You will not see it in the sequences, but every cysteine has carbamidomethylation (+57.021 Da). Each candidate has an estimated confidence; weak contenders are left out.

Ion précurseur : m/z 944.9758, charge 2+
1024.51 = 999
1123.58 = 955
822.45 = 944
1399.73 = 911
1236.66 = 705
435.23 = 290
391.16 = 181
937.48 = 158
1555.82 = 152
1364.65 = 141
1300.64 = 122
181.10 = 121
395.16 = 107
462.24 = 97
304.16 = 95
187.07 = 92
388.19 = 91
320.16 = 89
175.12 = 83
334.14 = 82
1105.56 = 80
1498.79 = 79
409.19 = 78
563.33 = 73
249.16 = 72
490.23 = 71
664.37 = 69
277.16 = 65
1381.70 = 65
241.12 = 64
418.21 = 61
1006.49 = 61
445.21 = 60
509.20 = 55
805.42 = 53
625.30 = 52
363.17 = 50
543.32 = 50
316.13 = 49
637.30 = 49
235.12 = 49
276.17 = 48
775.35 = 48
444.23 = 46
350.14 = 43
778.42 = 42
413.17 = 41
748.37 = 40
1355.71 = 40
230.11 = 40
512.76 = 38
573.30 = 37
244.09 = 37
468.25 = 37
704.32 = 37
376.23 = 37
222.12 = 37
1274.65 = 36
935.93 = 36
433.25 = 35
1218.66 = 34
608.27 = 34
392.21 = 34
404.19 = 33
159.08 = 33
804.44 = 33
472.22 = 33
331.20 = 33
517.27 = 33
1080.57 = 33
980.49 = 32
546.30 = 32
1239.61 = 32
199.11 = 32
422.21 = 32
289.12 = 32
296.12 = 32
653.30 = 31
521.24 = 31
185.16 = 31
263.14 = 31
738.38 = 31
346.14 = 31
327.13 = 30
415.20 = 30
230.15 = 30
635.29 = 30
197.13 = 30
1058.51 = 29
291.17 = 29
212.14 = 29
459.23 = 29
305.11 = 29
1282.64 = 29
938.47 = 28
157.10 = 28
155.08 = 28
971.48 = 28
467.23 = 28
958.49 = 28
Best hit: GEFGVYLVSDGTTKPYR
Match confidence: 99%
Chemical formula: C86H129N21O27 | Calculated monoisotopic mass: 1887.9367 Da | Precursor error: +0.2 ppm | Matched intensity: 75% | Bonds covered: 13 of 16 | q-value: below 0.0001 | Protein match: Complex I-49kD (g.26513, A0A1B6EN86) | Neutral mass: 1887.937 Da | Residues whose order the peaks leave open: G1-E2, G11-T12, P15-Y16
Peak annotations:
175.12  y1+
435.23  y3+
563.33  y4+
664.37  y5+
822.45  y7+
937.48  y8+
1024.51  y9+
512.76  y9++
1123.58  y10+
1236.66  y11+
1399.73  y12+
1498.79  y13+
1555.82  y14+
778.42  y14++
187.07  b2+
334.14  b3+
391.16  b4+
490.23  b5+
653.30  b6+
418.21  y3-NH3+
804.44  y7-H2O+
805.42  y7-NH3+
1006.49  y9-H2O+
1105.56  y10-H2O+
1218.66  y11-H2O+
1381.70  y12-H2O+
316.13  b3-H2O+
472.22  b5-H2O+
635.29  b6-H2O+
748.37  b7-H2O+
159.08  a2+
363.17  a4+
462.24  a5+
625.30  a6+
157.10  internal GV
212.14  internal TK-H2O
230.15  internal TK
249.16  internal YL-CO
263.14  internal VY
277.16  internal YL
304.16  internal FGV
320.16  internal GVY
331.20  internal TTK
376.23  internal VYL
433.25  internal GVYL

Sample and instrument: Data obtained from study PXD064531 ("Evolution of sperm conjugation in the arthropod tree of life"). Peptides were generated by digestion with trypsin. Instrument for these spectra: Orbitrap Fusion Lumos.